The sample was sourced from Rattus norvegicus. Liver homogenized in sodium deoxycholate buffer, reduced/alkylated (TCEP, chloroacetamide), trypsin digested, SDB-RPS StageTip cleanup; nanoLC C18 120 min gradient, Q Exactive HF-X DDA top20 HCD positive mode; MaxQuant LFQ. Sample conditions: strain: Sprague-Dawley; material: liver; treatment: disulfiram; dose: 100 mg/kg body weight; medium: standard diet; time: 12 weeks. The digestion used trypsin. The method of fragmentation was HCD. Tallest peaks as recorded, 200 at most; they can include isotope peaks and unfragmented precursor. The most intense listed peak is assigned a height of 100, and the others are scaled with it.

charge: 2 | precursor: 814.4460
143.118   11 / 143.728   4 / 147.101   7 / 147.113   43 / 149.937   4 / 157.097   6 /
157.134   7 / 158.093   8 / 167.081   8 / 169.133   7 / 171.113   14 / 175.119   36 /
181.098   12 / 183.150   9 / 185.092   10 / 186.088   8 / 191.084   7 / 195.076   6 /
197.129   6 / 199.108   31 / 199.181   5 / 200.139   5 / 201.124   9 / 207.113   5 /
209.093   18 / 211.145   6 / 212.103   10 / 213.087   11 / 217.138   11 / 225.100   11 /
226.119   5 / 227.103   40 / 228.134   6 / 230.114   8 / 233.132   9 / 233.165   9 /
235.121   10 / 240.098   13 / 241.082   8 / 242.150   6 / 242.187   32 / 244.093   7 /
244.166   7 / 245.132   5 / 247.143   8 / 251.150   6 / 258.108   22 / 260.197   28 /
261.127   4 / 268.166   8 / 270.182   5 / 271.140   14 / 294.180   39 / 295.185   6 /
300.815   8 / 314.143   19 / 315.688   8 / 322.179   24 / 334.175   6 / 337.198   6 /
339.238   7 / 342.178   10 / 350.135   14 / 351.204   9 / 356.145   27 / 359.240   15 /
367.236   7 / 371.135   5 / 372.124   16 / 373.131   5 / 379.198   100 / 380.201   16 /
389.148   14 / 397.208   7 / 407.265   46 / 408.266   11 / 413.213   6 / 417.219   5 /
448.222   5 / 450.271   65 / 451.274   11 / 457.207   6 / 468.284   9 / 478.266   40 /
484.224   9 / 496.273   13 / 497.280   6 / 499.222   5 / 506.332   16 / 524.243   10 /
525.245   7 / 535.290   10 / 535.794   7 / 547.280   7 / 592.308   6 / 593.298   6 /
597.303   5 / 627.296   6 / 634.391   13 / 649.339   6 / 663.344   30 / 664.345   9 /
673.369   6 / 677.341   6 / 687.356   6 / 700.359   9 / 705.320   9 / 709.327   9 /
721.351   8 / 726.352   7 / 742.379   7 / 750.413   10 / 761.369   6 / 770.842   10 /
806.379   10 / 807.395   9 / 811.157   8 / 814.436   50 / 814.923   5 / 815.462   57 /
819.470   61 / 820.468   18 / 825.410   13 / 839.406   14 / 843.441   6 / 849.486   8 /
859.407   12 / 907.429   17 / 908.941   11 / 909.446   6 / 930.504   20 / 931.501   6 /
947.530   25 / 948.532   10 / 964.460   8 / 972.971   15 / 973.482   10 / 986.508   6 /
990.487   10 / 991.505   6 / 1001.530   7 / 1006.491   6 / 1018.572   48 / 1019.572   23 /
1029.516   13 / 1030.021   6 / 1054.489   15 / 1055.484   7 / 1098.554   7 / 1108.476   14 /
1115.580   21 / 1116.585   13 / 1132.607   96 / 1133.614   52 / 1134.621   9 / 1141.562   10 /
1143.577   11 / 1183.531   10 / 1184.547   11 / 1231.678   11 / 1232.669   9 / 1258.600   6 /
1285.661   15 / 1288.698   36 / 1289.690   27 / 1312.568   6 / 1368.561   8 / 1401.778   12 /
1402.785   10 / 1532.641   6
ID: EPLGVNAQGQQVFLK
Chance of being right: 0.99
Formula: C73H118N20O22
Share of listed intensity explained: 49%
Bond coverage: 12 of 14
From protein: Cytoplasmic aconitate hydratase (Aco1, Q63270)
Location: 573-587
Species: Rattus norvegicus
Measured neutral mass: 1626.877 Da
Residues the ladder does not order: E1-P2, G9-Q10
Fragment annotation: 379.198 -> b4-H2O | 1132.607 -> y10 | 819.470 -> y7 | 1133.614 -> y10 iso1 | 1018.572 -> y9 | 407.265 -> y3 | 147.113 -> y1 | 227.103 -> b2 | 478.266 -> b5-H2O | 1288.698 -> y12 | 242.187 -> y2-H2O | 199.108 -> a2 | 663.344 -> b7-H2O | 260.197 -> y2 | 947.530 -> y8 | 322.179 -> b3-H2O | 1019.572 -> y9 iso1 | 1115.580 -> y10-NH3 | 930.504 -> y8-NH3 | 314.143 -> int NAQ | 820.468 -> y7 iso1 | 209.093 -> b2-H2O | 380.201 -> b4-H2O iso1 | 506.332 -> y4 | 171.113 -> int LG | 271.140 -> int GVN | 634.391 -> y5 | 1116.585 -> y10-NH3 iso1 | 496.273 -> b5 | 1401.778 -> y13 | 1231.678 -> y11 | 143.118 -> int LG-CO | 408.266 -> y3 iso1 | 948.532 -> y8 iso1 | 1402.785 -> y13 iso1 | 342.178 -> int GVNA | 664.345 -> b7-H2O iso1 | 1134.621 -> y10 iso2 | 183.150 -> int PL-CO | 468.284 -> a5 | 186.088 -> int NA | 247.143 -> int VF | 158.093 -> int NA-CO | 268.166 -> int PLG | 367.236 -> int PLGV | 1001.530 -> y9-NH3 | 397.208 -> b4 | 931.501 -> y8-NH3 iso1 | 211.145 -> int PL | 592.308 -> b6-H2O | 497.280 -> b5 iso1 | 157.097 -> int GV | 413.213 -> int VNAQ | 228.134 -> int QV | 270.182 -> int LGV | 200.139 -> int QV-CO